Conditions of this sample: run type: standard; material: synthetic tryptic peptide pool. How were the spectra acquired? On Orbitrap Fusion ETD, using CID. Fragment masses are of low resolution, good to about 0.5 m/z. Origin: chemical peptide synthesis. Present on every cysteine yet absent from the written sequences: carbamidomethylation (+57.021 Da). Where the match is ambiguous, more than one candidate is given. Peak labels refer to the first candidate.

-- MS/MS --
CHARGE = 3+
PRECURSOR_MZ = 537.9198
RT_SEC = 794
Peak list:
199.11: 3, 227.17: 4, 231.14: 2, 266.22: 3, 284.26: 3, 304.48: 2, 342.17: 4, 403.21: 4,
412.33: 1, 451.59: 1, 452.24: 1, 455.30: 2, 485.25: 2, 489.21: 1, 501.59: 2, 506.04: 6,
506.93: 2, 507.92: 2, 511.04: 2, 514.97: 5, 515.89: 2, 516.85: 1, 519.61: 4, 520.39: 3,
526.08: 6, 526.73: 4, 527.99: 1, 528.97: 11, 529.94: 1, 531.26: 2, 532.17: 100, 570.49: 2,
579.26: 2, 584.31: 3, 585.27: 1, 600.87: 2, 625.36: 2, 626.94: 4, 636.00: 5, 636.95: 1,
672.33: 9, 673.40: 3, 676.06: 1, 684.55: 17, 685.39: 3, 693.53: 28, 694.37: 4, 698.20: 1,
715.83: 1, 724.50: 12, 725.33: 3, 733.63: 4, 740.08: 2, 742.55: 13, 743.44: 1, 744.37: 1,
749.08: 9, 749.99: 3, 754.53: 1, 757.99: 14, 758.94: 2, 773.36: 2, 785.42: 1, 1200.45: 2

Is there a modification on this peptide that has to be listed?
Negative.

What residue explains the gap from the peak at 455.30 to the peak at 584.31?
The residue matching the gap of 129.01 is glutamate (E), residue mass 129.04.

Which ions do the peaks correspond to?
284.26: y2 +HK
514.97: y8++
579.26: y9++ +E
636.00: y10++ +L
693.53: y11++ +D
757.99: y12++ +E
227.17: b2 +PE
342.17: b3 +D
455.30: b4 +L
584.31: b5 +E
733.63: b12++
266.22: y2-H2O
570.49: y9-H2O++
626.94: y10-H2O++
684.55: y11-H2O++
749.08: y12-H2O++
724.50: b12-H2O++
199.11: a2
532.17: prec-H2O+++
585.27: b5 iso1

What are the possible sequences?
PEDLECNENVKHK [0.99]

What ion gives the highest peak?
m/z 532.17, ion prec-H2O+++, the whole peptide after loss of water.

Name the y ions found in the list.
y2, y8, y9, y10, y11 and y12.

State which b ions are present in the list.
b2, b3, b4, b5 and b12.

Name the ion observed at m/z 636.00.
Ion: y10++. m/z: 636.00. Corresponds to the last 10 residues (LECNENVKHK), charge 2+.